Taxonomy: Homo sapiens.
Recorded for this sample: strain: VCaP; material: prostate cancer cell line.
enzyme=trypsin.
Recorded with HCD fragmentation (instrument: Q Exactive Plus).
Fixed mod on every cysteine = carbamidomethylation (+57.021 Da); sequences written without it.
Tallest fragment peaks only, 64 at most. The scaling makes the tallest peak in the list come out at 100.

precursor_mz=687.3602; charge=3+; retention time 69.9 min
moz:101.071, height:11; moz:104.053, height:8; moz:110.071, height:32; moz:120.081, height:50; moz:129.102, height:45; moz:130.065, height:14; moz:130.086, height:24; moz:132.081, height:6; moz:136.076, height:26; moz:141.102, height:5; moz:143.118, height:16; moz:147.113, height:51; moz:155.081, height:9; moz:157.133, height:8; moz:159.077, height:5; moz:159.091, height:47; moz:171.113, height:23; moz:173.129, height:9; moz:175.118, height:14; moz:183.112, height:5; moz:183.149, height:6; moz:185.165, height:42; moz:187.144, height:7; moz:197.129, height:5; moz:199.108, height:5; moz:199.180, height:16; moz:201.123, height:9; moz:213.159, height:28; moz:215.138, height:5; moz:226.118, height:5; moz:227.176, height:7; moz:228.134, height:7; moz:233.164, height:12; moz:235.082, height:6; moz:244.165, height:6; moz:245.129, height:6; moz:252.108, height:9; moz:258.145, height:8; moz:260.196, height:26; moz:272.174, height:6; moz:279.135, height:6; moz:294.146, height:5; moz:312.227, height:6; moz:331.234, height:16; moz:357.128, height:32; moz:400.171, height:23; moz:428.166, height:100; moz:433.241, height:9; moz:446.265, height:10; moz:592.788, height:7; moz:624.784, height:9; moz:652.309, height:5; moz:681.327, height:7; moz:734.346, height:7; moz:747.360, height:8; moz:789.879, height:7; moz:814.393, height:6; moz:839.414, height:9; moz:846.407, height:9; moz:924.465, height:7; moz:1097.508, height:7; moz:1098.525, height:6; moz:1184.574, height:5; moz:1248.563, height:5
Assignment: LVVAVGSSLHSYIWDSAQK
Probability correct: 0.90
Molecular formula: C94H146N24O28 | Intensity explained: 39% | Cleavages seen: 7 of 18 | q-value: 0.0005 | Organism: Homo sapiens | Precursor neutral mass: 2059.059 Da | Order not fixed by the main ion series: L1-V2, G6-I13, W14-D15, S16-Q18
Ions assigned: 101.071 immonium Q, 110.071 immonium H, 129.102 y_1-H2O, 130.086 y_1-NH3, 136.076 immonium Y, 147.113 y_1, 159.091 immonium W, 185.165 a_2, 213.159 b_2, 228.134 int AVG, 258.145 y_2-NH3, 312.227 b_3, 433.241 y_4, 734.346 y_6, 789.879 y_14^2, 839.414 y_15^2, 924.465 y_17^2